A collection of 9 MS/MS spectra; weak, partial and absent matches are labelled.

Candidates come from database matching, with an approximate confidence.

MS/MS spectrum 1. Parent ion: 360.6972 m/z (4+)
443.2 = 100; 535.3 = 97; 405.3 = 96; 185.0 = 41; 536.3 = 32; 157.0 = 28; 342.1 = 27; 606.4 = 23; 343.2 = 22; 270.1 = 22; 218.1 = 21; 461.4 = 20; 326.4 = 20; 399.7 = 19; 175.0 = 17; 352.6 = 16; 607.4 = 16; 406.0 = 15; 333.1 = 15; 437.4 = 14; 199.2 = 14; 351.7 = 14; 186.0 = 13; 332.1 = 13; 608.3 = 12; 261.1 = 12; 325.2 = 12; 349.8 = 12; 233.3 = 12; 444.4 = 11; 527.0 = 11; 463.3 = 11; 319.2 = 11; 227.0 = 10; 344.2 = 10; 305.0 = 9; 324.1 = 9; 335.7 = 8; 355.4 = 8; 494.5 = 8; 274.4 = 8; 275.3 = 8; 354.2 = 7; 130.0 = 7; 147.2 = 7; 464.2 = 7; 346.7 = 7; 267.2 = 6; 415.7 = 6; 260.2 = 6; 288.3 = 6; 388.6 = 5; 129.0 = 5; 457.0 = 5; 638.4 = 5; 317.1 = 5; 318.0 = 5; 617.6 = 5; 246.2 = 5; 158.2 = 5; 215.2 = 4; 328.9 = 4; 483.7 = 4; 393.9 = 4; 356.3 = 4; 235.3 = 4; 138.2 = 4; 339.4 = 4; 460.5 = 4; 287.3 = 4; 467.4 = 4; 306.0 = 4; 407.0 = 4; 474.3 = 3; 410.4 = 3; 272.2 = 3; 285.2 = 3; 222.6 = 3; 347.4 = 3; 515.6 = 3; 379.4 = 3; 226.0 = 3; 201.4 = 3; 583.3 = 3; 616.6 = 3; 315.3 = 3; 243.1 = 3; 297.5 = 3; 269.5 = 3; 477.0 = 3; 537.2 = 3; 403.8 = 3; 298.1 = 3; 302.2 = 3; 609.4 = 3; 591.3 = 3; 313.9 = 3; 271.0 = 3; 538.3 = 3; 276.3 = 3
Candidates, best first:
* (ac)-VLNWVREQPEK, 95%
Modifications: acetylation on the N-terminus
Molecular formula: C65H102N18O19
Neutral mass: 1438.760 Da
Peak assignments: 147.2 y1, 406.0 b6(2+), 443.2 y7(2+)

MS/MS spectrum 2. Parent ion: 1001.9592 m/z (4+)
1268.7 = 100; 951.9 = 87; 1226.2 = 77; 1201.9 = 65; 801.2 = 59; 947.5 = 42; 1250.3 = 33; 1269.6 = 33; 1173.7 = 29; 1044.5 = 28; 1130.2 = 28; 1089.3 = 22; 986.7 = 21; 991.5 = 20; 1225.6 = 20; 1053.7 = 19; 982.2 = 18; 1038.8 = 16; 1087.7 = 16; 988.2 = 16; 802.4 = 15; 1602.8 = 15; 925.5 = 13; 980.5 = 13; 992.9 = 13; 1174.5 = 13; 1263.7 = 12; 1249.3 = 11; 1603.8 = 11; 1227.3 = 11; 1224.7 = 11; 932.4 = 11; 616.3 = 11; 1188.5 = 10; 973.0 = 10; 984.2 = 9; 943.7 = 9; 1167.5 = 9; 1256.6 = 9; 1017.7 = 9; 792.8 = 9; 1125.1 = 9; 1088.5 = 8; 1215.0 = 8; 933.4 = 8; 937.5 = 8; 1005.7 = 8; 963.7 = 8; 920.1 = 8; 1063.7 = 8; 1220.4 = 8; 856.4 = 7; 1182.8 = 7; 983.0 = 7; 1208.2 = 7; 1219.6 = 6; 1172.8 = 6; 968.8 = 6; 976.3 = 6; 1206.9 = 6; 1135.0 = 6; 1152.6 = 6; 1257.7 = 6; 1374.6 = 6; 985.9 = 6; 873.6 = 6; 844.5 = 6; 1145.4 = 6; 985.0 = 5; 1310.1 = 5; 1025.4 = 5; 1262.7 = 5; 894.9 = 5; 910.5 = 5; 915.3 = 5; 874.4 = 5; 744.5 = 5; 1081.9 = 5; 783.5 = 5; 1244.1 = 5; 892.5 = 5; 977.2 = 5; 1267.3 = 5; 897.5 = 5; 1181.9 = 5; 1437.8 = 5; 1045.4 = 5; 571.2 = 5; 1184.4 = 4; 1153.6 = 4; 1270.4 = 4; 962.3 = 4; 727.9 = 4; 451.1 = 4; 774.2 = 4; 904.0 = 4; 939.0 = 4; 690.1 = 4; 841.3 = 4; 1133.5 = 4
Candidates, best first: not identified
Neutral mass: 4003.808 Da

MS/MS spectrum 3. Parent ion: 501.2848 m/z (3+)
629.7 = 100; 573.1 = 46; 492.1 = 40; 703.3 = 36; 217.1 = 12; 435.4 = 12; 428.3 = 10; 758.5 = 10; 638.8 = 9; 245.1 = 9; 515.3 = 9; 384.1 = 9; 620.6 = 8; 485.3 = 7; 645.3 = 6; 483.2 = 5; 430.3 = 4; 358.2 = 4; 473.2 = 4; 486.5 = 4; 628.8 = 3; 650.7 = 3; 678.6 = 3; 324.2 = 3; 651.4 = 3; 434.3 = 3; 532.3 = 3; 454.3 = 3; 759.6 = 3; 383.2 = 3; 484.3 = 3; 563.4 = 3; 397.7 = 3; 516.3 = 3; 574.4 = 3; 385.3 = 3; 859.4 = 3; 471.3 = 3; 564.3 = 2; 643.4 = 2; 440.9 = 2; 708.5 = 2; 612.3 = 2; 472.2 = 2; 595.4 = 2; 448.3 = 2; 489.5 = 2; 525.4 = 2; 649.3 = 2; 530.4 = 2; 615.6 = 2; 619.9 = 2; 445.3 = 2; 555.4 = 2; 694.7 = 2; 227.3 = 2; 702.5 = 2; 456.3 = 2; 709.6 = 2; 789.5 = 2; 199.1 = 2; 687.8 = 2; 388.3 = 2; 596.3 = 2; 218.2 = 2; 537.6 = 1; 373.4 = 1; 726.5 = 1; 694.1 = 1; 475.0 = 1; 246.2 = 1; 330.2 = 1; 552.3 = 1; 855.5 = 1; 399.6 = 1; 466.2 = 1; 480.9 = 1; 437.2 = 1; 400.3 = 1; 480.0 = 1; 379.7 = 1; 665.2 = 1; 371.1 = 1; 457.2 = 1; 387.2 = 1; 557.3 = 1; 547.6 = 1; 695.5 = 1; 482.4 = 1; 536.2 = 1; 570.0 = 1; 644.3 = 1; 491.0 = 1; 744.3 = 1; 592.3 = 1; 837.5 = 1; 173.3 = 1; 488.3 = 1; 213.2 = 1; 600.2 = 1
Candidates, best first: no confident match
Neutral mass: 1500.833 Da

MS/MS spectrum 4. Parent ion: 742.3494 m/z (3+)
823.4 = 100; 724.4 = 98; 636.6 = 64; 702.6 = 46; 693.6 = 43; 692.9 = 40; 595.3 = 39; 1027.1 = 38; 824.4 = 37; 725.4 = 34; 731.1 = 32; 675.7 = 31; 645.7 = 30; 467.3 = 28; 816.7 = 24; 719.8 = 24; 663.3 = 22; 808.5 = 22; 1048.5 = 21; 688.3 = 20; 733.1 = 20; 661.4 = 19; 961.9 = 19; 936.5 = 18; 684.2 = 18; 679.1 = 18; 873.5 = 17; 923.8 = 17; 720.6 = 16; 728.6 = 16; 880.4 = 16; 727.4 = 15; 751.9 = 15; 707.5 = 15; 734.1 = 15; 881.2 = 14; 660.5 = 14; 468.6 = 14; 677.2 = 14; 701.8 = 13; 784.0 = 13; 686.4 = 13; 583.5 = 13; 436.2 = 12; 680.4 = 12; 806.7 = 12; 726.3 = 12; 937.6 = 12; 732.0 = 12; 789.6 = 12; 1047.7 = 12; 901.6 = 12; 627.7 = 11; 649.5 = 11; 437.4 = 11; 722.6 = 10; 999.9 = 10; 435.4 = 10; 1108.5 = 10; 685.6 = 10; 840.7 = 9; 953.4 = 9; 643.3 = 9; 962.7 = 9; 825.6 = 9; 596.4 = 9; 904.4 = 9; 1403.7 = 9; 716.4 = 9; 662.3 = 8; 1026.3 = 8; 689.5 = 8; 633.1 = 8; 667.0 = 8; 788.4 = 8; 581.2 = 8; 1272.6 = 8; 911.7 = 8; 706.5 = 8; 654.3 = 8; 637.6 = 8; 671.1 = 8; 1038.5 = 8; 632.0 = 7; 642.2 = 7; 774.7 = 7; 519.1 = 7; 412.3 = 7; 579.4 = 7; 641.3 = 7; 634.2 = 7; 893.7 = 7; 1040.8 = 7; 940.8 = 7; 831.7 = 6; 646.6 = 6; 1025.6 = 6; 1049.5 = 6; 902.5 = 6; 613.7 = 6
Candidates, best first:
* (ac)-EPPS(ph)FIKKIENVT(ph)T(ph)VLK, 99%
Modifications: acetylation on the N-terminus, phosphorylation on S4, phosphorylation on T13 and phosphorylation on T14
Molecular formula: C92H156N21O36P3
Neutral mass: 2224.026 Da
Peak assignments: 412.3 b7-98(2+), 654.3 b11-98(2+), 685.6 y16(3+), 693.6 b16(3+), 724.4 y12-98(2+), 823.4 b7-98, 824.4 b7-98+i, 904.4 b7-17

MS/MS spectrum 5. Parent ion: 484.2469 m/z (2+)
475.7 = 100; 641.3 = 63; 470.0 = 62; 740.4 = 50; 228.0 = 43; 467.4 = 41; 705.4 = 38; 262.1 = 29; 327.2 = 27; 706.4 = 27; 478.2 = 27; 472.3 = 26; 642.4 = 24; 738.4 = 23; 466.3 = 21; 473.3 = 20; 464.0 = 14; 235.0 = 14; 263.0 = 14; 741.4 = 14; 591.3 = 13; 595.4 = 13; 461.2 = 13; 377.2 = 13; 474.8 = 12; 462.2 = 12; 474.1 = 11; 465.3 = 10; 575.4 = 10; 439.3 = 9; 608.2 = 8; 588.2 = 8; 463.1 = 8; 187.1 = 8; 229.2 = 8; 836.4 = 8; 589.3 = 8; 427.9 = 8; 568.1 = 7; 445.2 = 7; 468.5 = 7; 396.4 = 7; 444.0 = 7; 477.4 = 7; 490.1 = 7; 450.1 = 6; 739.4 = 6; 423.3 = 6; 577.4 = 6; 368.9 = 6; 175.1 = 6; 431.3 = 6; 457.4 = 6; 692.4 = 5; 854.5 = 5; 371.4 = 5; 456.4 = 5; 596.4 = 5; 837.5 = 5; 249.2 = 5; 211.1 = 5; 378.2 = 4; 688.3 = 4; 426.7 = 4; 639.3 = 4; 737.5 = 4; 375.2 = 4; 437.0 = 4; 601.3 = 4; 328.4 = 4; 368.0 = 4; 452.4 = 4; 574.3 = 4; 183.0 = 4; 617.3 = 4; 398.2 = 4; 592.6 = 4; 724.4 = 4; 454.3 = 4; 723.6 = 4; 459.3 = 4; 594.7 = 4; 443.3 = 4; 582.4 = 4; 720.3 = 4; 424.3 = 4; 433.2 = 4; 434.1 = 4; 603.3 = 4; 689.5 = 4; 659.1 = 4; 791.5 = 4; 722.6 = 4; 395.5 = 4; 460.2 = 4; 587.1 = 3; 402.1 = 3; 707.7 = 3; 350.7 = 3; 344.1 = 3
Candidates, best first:
* K(ac)GAES(ph)LLK, 25%
* (ac)-KGAES(ph)LLK, 15%
* none of these, 60%
Neutral mass: 966.479 Da
Peak assignments for the leading candidate: 211.1 b2-17, 228.0 b2, 475.7 p-18(2+), 740.4 y6, 741.4 y6+i

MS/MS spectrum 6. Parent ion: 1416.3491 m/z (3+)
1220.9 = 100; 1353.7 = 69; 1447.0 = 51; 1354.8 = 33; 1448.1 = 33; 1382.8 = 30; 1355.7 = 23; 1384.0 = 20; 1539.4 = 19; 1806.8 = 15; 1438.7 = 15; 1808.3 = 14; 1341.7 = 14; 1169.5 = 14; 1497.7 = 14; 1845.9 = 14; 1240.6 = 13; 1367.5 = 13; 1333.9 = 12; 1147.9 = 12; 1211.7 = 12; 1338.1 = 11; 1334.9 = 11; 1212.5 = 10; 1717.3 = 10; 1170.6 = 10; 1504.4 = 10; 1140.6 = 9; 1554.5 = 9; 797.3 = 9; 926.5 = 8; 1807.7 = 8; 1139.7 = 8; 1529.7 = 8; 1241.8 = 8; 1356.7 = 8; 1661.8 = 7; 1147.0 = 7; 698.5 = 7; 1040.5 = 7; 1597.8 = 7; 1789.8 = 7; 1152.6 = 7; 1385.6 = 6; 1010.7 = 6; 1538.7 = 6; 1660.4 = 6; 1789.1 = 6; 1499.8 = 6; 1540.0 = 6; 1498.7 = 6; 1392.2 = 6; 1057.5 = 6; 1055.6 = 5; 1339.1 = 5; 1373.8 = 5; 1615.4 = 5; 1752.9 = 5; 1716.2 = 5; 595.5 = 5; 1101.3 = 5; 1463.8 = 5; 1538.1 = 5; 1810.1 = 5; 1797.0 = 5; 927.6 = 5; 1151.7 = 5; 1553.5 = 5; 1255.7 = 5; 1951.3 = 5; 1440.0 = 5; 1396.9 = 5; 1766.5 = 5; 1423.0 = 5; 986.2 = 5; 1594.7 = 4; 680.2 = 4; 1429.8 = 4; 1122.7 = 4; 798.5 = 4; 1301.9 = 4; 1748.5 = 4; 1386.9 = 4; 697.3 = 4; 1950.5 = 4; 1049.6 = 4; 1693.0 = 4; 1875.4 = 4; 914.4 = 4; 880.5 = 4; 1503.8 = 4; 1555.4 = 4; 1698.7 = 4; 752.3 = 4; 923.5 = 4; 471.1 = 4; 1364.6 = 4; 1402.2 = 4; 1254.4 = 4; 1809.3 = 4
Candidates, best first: no reliable match
Neutral mass: 4246.025 Da

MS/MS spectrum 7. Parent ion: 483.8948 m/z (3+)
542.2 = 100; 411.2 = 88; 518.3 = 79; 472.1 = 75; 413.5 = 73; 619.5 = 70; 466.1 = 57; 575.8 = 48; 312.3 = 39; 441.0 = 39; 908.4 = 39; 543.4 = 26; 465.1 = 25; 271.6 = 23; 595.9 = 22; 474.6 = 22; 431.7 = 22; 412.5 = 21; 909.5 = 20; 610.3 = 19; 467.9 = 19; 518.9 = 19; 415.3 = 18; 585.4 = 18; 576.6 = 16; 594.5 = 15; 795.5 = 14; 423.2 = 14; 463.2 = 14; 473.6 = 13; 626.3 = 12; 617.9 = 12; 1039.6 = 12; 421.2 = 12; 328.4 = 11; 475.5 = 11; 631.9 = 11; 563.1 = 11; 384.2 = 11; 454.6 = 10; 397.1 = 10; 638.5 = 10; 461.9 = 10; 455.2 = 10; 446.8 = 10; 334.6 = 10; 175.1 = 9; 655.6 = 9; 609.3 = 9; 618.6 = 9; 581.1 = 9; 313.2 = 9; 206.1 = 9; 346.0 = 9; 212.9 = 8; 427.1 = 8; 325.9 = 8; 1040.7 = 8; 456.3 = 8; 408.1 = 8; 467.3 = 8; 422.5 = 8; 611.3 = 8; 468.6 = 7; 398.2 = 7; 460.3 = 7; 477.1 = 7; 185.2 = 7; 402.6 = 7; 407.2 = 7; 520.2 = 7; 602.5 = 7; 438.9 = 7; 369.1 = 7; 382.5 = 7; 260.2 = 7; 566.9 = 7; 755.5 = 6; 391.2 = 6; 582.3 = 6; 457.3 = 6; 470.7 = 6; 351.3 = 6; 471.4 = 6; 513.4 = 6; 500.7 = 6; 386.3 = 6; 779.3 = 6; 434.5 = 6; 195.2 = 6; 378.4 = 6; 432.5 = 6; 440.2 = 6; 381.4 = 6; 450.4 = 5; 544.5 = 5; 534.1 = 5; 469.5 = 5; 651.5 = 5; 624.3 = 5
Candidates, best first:
* (-nh3)-QTSDGHWLMVHR, 99%
Modifications: ammonia loss on the N-terminus
Molecular formula: C63H92N20O18S
Neutral mass: 1448.663 Da
Peak assignments: 175.1 y1, 206.1 y3(2+), 271.6 y4(2+), 312.3 y2, 328.4 y5(2+), 397.1 b4-18, 411.2 y3, 413.5 y10(3+), 421.2 y6(2+), 454.6 b8(2+), 472.1 b5, 518.3 y8(2+), 520.2 b9(2+), 542.2 y4, 543.4 y4+i, 575.8 y9(2+), 609.3 b6, 619.5 y10(2+), 638.5 b11(2+), 908.4 b8, 909.5 b8+i

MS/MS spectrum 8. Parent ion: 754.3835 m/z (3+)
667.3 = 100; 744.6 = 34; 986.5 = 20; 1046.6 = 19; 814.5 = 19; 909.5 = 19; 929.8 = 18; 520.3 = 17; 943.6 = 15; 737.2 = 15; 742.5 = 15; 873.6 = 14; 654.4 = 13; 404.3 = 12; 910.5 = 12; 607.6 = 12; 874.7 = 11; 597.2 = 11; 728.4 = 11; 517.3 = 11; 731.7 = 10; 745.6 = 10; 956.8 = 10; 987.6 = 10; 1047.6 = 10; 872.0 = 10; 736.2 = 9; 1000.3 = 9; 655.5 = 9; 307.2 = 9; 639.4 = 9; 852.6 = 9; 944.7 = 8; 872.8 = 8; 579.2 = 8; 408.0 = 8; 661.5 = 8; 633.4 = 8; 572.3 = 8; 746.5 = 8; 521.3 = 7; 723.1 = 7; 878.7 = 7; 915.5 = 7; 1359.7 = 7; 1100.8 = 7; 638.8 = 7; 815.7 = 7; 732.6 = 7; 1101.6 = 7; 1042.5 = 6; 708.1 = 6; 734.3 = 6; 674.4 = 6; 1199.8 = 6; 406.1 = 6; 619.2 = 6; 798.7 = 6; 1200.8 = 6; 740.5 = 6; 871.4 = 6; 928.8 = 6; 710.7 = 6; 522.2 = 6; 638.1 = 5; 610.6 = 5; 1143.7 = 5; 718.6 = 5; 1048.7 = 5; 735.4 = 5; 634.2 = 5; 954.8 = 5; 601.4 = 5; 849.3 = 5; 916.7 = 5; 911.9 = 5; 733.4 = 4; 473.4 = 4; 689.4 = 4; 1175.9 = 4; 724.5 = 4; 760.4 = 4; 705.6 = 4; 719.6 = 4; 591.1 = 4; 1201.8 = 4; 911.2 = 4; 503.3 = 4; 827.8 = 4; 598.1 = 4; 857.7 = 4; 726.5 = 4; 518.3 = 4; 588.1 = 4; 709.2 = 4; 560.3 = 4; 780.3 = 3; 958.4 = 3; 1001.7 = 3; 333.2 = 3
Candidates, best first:
* FDSGLNKKEVTVEC(cam)HIAGTR, 99%
Modifications: carbamidomethylation on C14
Molecular formula: C96H157N29O32S
Neutral mass: 2260.129 Da
Peak assignments: 333.2 y3, 404.3 y4, 408.0 y7(2+), 517.3 y5, 518.3 y5+i, 520.3 b5, 521.3 b5+i, 572.3 y10(2+), 610.6 b11(2+), 654.4 y6, 667.3 y18(3+), 724.5 b13(2+), 744.6 b7-18, 745.6 b7-18+i, 814.5 y7 or y14(2+), 929.8 b16(2+), 943.6 y8, 944.7 y8+i, 956.8 y17(2+), 1000.3 y18(2+), 1042.5 y9, 1143.7 y10

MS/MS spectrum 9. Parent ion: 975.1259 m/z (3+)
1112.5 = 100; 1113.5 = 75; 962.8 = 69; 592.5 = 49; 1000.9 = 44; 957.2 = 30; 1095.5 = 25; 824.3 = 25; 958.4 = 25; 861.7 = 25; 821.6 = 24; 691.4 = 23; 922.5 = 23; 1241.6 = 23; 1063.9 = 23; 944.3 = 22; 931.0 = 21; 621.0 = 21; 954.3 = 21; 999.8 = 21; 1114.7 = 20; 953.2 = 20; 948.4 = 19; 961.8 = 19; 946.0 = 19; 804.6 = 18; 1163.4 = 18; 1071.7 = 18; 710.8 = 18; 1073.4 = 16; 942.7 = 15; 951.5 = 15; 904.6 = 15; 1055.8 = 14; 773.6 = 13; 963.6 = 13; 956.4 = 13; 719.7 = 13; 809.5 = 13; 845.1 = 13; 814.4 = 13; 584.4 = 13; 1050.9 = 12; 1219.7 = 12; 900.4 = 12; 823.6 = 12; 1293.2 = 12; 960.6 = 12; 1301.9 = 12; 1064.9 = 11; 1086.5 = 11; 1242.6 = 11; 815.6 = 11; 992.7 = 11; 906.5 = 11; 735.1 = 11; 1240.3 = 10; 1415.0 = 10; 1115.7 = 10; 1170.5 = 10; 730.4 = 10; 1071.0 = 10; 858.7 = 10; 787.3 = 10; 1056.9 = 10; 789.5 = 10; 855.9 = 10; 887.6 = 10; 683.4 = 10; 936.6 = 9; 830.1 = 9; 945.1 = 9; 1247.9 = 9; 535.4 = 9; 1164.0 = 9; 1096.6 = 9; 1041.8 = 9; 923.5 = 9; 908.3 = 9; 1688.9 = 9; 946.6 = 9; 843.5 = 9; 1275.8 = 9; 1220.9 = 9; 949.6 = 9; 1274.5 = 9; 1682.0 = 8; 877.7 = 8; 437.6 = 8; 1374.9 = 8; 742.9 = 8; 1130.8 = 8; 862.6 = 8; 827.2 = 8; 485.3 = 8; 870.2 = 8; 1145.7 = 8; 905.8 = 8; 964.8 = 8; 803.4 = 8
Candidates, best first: no reliable match
Neutral mass: 2922.356 Da

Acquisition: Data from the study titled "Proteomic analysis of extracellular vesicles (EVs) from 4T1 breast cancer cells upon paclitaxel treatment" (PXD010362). The sample was prepared from Mus musculus. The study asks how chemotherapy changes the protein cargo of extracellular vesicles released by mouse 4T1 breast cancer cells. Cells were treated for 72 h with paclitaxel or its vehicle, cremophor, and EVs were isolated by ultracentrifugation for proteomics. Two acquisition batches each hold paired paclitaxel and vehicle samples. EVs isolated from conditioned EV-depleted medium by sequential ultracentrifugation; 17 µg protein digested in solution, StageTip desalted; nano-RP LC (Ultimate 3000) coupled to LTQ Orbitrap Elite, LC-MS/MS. Spectra were acquired on LTQ Orbitrap Elite. Fragments were measured at unit resolution, so match them within 0.5 m/z.